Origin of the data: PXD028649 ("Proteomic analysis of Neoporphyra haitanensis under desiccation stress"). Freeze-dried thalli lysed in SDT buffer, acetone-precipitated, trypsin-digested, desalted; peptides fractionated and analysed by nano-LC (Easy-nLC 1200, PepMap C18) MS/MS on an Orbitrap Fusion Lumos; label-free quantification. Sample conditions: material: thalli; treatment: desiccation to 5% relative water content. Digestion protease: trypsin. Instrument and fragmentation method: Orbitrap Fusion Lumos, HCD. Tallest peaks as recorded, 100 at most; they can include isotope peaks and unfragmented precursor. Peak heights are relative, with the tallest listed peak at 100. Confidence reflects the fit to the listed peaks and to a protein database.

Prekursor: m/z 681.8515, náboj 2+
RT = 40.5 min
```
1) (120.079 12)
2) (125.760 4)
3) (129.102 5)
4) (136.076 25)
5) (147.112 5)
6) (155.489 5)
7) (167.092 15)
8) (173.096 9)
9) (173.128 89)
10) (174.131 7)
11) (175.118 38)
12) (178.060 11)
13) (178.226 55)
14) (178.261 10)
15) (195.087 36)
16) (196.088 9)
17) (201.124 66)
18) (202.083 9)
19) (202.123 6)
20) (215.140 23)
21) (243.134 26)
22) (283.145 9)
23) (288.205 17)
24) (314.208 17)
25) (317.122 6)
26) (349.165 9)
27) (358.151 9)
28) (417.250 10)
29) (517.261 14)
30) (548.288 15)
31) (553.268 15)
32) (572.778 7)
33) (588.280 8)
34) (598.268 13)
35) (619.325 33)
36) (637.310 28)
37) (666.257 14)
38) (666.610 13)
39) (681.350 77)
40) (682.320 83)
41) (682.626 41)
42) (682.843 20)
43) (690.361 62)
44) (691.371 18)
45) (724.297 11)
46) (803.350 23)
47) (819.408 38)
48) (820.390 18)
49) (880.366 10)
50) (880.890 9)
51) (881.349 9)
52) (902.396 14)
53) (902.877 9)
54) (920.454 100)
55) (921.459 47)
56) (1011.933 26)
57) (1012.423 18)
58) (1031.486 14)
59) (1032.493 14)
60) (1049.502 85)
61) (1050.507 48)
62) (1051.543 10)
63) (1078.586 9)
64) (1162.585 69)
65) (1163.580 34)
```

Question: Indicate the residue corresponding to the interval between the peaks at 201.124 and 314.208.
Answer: Gap 113.084: leucine or isoleucine (L/I), residue mass 113.084.

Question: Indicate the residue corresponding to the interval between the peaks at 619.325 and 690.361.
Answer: The match is alanine (A): gap 71.036, residue mass 71.037.

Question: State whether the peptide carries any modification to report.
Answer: No.

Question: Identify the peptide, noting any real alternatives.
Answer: SILETEAAMEIR - firm

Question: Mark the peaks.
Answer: {"173.128": "a2", "174.131": "a2 isotope", "175.118": "y1", "201.124": "b2", "215.140": "internal LE-CO", "243.134": "internal LE", "288.205": "y2", "314.208": "b3", "417.250": "y3", "548.288": "y4", "619.325": "y5", "690.361": "y6", "819.408": "y7", "920.454": "y8", "921.459": "y8 isotope", "1031.486": "y9-H2O", "1032.493": "y9-H2O isotope", "1049.502": "y9", "1050.507": "y9 isotope", "1162.585": "y10", "1163.580": "y10 isotope"}

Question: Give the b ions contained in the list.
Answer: b2 and b3.

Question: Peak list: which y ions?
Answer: y1, y2, y3, y4, y5, y6, y7, y8, y9 and y10.